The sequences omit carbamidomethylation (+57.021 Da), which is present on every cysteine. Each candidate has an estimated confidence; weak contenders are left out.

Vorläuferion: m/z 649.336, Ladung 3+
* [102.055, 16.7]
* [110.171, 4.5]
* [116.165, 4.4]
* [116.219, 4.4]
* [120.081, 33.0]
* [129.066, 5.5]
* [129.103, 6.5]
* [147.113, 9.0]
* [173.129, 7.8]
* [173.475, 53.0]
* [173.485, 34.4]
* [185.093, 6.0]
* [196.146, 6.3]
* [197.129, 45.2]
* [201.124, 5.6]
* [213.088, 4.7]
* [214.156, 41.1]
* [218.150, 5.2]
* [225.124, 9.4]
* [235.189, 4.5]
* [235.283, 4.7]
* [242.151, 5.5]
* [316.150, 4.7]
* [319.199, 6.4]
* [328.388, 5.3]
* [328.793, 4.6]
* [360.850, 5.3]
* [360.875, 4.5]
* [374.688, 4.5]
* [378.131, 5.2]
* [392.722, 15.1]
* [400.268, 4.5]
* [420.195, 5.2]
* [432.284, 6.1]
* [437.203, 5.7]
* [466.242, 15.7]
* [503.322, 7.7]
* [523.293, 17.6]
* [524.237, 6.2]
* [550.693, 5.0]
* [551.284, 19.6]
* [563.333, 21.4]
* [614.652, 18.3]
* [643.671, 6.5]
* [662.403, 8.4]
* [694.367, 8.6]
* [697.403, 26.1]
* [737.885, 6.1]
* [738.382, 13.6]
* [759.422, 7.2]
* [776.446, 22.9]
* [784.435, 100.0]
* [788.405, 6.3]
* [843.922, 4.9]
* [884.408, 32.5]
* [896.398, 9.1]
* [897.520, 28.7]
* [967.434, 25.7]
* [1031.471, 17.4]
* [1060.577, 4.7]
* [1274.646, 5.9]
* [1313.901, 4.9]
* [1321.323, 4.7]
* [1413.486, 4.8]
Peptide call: QIETSLDDFISGHALTAK
Match confidence: 0.99
Molecular formula: C85H136N22O30
Calculated monoisotopic mass: 1944.9793 Da
Matched intensity: 48%
Bond coverage: 13 of 17
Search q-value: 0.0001
Source protein: Methyl-accepting chemotaxis protein (DVU_1869, Q72AX1)
Position in protein: 51-68
Precursor neutral mass: 1944.986 Da
Order not fixed by the main ion series: Q1-I2, D7-F9, G12-H13
Annotation: 102.055 [imm E]; 120.081 [imm F]; 129.103 [y1-H2O]; 147.113 [y1]; 201.124 [y2-NH3]; 214.156 [a2]; 218.150 [y2]; 225.124 [b2-NH3]; 242.151 [b2]; 316.150 [int. SLD]; 319.199 [y3]; 378.131 [int. DDF]; 392.722 [y8 2+]; 432.284 [y4]; 503.322 [y5]; 694.367 [y13 2+]; 697.403 [y7]; 737.885 [y14 2+]; 784.435 [y8]; 788.405 [y15 2+]; 843.922 [y16-H2O 2+]; 884.408 [b8-H2O]; 897.520 [y9]; 1031.471 [b9-H2O]; 1274.646 [y12]

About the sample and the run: Source organism: Nitratidesulfovibrio vulgaris str. Hildenborough. Proteins were digested with trypsin. Mass spectrometer: Orbitrap Fusion. Fragmentation method: HCD.